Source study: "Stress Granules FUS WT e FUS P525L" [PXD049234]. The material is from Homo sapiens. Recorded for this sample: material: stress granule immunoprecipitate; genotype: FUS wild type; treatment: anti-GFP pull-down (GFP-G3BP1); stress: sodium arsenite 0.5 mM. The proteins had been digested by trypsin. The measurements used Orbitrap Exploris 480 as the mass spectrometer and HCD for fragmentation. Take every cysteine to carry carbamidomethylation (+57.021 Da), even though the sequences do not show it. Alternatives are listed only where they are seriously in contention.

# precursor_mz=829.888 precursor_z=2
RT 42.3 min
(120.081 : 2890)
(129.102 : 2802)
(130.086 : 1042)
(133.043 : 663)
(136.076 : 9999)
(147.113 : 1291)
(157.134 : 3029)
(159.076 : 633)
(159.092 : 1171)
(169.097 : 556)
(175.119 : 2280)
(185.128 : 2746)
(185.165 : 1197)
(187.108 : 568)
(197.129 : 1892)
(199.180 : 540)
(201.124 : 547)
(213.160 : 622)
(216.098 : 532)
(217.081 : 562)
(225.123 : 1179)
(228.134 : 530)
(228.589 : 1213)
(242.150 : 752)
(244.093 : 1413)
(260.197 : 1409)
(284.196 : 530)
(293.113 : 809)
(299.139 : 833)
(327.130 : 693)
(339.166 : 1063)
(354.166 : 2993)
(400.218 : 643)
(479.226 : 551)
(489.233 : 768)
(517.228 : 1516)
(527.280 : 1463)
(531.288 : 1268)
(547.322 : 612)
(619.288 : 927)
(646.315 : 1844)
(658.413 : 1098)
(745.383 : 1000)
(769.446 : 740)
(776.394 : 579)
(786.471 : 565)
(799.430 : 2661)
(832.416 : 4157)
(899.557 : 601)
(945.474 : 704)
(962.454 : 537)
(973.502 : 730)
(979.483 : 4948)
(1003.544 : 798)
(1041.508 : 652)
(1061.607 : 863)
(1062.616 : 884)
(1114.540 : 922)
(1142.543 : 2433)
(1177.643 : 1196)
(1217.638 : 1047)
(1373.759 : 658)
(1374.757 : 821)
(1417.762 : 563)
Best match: (-17.03)-QIEYYFSVDNLER - very high
Mods: cyclisation to pyroglutamate on the N-terminus
Molecular formula: C76H107N17O25
Matched intensity: 49%
Bond coverage: 9 of 12
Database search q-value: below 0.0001
Source protein: La-related protein 1 (LARP1, Q6PKG0)
Residues: 410-422
Organism: Homo sapiens
Observed mass: 1657.761 Da
Residues whose order the peaks leave open: Q1-I2, N10-E12
Peak identities:
175.119	y1 +R
531.288	y4 +NLE
646.315	y5 +D
745.383	y6 +V
832.416	y7 +S
979.483	y8 +F
1142.543	y9 +Y
225.123	b2 +(-17.03)-QI
354.166	b3 +E
517.228	b4 +Y
400.218	y3-NH3
962.454	y8-NH3
197.129	a2
489.233	a4
169.097	int(SV-H2O)
187.108	int(SV)
228.134	int(NL)
293.113	int(EY)
120.081	imm(F)
136.076	imm(Y)